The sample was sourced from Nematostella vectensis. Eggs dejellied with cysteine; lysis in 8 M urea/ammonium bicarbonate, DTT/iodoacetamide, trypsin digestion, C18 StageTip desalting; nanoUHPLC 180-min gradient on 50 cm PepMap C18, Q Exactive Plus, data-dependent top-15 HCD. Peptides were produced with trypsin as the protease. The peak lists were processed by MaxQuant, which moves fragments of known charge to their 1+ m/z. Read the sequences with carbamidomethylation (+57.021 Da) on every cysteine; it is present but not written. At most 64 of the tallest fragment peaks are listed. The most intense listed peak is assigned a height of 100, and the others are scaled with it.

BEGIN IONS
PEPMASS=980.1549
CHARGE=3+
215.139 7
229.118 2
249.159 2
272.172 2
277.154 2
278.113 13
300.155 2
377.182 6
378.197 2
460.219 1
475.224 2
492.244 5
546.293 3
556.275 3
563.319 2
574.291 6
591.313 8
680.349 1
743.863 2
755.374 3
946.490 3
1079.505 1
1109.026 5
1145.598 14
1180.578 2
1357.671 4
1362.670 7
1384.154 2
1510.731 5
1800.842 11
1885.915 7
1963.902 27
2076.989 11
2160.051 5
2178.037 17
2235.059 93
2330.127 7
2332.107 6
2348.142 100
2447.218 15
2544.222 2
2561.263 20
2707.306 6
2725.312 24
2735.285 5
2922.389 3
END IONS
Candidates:
1. TIYNVIGTIYGQEEPDRYVLMGNHR - 0.99
Mods: none | Mass error: -0.5 ppm | Bonds covered: 12 of 24 | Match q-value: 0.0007 | Protein match: glutamate carboxypeptidase II (NEMVEDRAFT_v1g130123, A7SSM9) | Protein positions: 286-310
Explained peaks:
y9 1145.60
y11 1357.67
y12^2 743.86
y15 1800.84
y16 1963.90
y17 2076.99
y18 2178.04
y19 2235.06
y20 2348.14
y21 2447.22
y22 2561.26
y23^2 1362.67
b2 215.14
b4 492.24
b5 591.31
y19-H2O^2 1109.03
y20-H2O 2330.13
y22-NH3 2544.22
y23-NH3 2707.31
b5-NH3 574.29
a5 563.32
IY-CO internal 249.16
IY internal 277.15
YN internal 278.11
YNV internal 377.18